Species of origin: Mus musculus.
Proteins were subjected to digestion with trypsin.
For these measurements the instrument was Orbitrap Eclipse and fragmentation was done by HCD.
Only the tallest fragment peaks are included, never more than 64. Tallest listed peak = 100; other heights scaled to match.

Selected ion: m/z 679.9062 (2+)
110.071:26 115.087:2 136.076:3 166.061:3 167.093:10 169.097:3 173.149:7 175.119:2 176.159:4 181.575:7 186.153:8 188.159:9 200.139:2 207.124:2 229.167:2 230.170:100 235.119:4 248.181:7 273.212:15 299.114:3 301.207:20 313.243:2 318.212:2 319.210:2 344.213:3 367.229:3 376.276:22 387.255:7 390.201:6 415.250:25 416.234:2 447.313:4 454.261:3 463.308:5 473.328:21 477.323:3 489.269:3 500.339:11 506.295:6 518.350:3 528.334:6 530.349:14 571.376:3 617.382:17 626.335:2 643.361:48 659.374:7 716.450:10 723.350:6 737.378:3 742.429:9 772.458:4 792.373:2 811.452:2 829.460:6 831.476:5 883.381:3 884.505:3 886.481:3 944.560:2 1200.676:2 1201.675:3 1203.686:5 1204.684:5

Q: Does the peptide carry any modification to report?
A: Yes, it carries a TMT 6/10/11-plex tag on the N-terminus and a TMT 6/10/11-plex tag on K9.

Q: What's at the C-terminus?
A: Lysine, K.

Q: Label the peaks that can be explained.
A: [(376.28, "y1"), (473.33, "y2"), (530.35, "y3"), (617.38, "y4"), (716.45, "y5"), (831.48, "y6"), (944.56, "y7"), (301.21, "b1"), (415.25, "b2"), (528.33, "b3"), (643.36, "b4"), (742.43, "b5"), (829.46, "b6"), (886.48, "b7"), (626.34, "b4-NH3"), (811.45, "b6-H2O"), (273.21, "a1"), (387.26, "a2"), (500.34, "a3"), (230.17, "cleaved tag")]

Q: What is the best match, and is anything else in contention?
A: [TMT6plex]-ANIDVSGPK[TMT6plex] (99%)

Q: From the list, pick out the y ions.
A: y1, y2, y3, y4, y5, y6 and y7.